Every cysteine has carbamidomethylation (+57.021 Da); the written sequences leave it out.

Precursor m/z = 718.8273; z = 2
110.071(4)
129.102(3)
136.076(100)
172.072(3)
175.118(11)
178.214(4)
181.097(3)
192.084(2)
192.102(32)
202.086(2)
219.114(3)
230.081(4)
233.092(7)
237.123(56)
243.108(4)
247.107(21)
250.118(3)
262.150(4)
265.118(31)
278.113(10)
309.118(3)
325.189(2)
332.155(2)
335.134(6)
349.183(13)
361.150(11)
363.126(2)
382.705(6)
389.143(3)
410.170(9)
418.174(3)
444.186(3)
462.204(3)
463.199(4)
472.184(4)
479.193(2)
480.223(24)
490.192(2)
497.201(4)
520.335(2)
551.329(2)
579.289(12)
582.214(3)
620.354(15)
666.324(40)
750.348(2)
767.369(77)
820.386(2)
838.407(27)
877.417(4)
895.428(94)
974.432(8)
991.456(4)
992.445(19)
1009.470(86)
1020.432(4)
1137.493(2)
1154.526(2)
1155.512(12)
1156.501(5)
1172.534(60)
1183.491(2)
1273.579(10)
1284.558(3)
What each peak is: 175.118 is y1 +R; 262.150 is y2 +S; 349.183 is y3 +S; 480.223 is y4 +M; 579.289 is y5 +V; 666.324 is y6 +S; 767.369 is y7 +T; 838.407 is y8 +A; 895.428 is y9 +G; 1009.470 is y10 +N; 1172.534 is y11 +Y; 1273.579 is y12 +T; 265.118 is b2 +YT; 332.155 is y3-NH3; 463.199 is y4-NH3; 750.348 is y7-NH3; 877.417 is y9-H2O; 991.456 is y10-H2O; 992.445 is y10-NH3; 1154.526 is y11-H2O; 1155.512 is y11-NH3; 247.107 is b2-H2O; 410.170 is b3-H2O; 582.214 is b5-NH3; 237.123 is a2; 172.072 is NG internal; 243.108 is NGA internal; 250.118 is YN-CO internal; 278.113 is YN internal; 335.134 is YNG internal; 136.076 is Y immonium
Ranked matches:
  YTYNGATSVMSSR: near certain
PTMs: none; Calculated monoisotopic mass: 1435.6402 Da; Measured neutral mass: 1435.640 Da; Residues whose order the peaks leave open: none

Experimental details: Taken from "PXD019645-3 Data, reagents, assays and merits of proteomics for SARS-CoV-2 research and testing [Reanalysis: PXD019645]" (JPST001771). Experimental condition: material: cells. Enzyme used for proteolysis: trypsin. Data acquired on Orbitrap Fusion Lumos.